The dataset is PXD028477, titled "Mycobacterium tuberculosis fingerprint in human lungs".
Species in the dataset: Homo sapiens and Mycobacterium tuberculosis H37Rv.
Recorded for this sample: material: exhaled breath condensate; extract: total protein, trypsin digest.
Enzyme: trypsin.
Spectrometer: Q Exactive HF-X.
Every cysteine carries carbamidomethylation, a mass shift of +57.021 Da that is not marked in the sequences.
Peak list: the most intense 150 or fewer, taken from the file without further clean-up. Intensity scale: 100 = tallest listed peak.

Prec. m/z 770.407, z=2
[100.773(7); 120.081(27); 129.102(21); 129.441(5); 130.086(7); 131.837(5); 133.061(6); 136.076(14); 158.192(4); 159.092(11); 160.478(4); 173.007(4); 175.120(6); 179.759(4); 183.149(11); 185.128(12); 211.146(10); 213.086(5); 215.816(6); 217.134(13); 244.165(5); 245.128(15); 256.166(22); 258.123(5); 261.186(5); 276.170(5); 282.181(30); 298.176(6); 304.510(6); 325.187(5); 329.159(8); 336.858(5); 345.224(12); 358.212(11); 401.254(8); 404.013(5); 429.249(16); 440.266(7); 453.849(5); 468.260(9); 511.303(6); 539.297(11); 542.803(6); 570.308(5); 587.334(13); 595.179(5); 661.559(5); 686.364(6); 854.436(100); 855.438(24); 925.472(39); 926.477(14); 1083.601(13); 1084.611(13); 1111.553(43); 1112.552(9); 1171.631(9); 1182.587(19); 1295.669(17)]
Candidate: FPLAWAPPEADVAR
Reliability: 90%
PTMs: none; Theoretical neutral mass: 1538.7882 Da; Protein: Probable arabinosyltransferase A (embA, P9WNL9); Residues: 927-940; Measured neutral mass: 1538.799 Da; Order not fixed by the main ion series: F1-P2, P7-D11, V12-A13
Interpreted peaks: 120.081 -> imm F; 159.092 -> imm W; 175.120 -> y1; 183.149 -> internal PL-CO; 185.128 -> internal LA; 211.146 -> internal PL; 217.134 -> a2; 245.128 -> b2; 258.123 -> internal AW; 282.181 -> internal PLA; 329.159 -> internal AWA; 345.224 -> y3; 358.212 -> b3; 401.254 -> a4; 429.249 -> b4; 468.260 -> internal PLAW; 539.297 -> internal PLAWA; 686.364 -> b6; 854.436 -> y8; 855.438 -> y8 iso1; 925.472 -> y9; 926.477 -> y9 iso1; 1111.553 -> y10; 1112.552 -> y10 iso1; 1182.587 -> y11; 1295.669 -> y12